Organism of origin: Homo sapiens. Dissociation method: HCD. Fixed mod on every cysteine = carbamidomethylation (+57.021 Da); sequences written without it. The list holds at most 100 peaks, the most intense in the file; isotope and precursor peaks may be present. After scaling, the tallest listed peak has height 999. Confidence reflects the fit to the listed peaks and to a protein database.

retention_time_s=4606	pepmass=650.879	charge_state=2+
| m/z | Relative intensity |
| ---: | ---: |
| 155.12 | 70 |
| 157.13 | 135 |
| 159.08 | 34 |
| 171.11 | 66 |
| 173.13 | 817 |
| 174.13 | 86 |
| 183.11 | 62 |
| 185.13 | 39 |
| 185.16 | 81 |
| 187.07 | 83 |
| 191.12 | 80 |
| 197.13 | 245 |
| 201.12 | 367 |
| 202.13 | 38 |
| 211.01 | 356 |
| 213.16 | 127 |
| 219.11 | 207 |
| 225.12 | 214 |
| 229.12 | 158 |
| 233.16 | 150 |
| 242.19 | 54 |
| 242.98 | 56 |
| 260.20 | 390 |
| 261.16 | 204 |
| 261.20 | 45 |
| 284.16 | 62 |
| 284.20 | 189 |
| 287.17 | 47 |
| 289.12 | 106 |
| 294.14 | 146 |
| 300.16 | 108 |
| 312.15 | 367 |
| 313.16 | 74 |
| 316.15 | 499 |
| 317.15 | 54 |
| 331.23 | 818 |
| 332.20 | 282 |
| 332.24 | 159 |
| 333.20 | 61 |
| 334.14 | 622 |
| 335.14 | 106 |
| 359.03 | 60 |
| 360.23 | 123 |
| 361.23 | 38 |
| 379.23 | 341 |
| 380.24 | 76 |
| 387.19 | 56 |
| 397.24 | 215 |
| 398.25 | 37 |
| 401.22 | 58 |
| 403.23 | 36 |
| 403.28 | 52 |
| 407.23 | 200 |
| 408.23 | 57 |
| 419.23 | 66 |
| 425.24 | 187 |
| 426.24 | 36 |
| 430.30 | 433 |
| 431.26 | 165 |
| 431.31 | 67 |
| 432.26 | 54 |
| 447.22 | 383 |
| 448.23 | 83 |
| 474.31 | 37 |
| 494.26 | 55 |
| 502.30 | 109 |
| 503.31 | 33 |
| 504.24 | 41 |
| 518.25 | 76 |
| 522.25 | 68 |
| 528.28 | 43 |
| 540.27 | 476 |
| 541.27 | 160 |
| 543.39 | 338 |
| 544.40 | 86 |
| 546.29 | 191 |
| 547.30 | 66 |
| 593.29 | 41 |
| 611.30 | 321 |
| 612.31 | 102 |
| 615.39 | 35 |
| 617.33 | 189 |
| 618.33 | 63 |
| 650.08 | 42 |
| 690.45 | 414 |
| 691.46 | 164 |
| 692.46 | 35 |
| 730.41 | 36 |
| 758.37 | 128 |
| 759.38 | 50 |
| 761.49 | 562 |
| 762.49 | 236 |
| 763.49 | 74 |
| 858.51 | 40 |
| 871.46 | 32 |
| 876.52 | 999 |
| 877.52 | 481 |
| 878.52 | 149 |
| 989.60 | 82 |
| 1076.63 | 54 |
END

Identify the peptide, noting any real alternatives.
[-17.0265]-QLSLDAFLVALK (confident, 99%)

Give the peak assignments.
int. AL-CO at 157.13 | int. DA-CO at 159.08 | int. VA at 171.11 | int. LS-CO at 173.13 | int. LS-CO isotope at 174.13 | int. LS-H2O at 183.11 | int. AL at 185.13 | int. LV-CO at 185.16 | int. DA at 187.07 | int. AF-CO at 191.12 | a2 at 197.13 | int. LS at 201.12 | int. LS isotope at 202.13 | int. LV at 213.16 | int. AF at 219.11 | b2 at 225.12 | int. LD at 229.12 | int. FL-CO at 233.16 | y2-H2O at 242.19 | y2 at 260.20 | int. FL at 261.16 | y2 isotope at 261.20 | a3 at 284.16 | int. LVA at 284.20 | b3-H2O at 294.14 | int. LDA at 300.16 | b3 at 312.15 | b3 isotope at 313.16 | int. SLD at 316.15 | int. SLD isotope at 317.15 | y3 at 331.23 | int. AFL at 332.20 | y3 isotope at 332.24 | int. AFL isotope at 333.20 | int. DAF at 334.14 | int. DAF isotope at 335.14 | int. FLV at 360.23 | int. SLDA at 387.19 | a4 at 397.24 | a4 isotope at 398.25 | b4-H2O at 407.23 | b4-H2O isotope at 408.23 | b4 at 425.24 | b4 isotope at 426.24 | y4 at 430.30 | y4 isotope at 431.31 | int. LDAF at 447.22 | int. LDAF isotope at 448.23 | b5-H2O at 522.25 | b5 at 540.27 | b5 isotope at 541.27 | y5 at 543.39 | b6-H2O at 593.29 | b6 at 611.30 | b6 isotope at 612.31 | y6 at 690.45 | y6 isotope at 691.46 | y6 2nd isotope at 692.46 | b7 at 758.37 | b7 isotope at 759.38 | y7 at 761.49 | y7 isotope at 762.49 | y7 2nd isotope at 763.49 | y8-H2O at 858.51 | b8 at 871.46 | y8 at 876.52 | y8 isotope at 877.52 | y8 2nd isotope at 878.52 | y9 at 989.60 | y10 at 1076.63

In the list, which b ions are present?
b2, b3, b4, b5, b6, b7 and b8.

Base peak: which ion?
m/z 876.52 is identified as y8, representing the last 8 residues (DAFLVALK), charge 1+.

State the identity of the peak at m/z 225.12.
m/z 225.12 represents b2, namely the first 2 residues (QL), charge 1+.

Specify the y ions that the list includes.
y2, y3, y4, y5, y6, y7, y8, y9 and y10.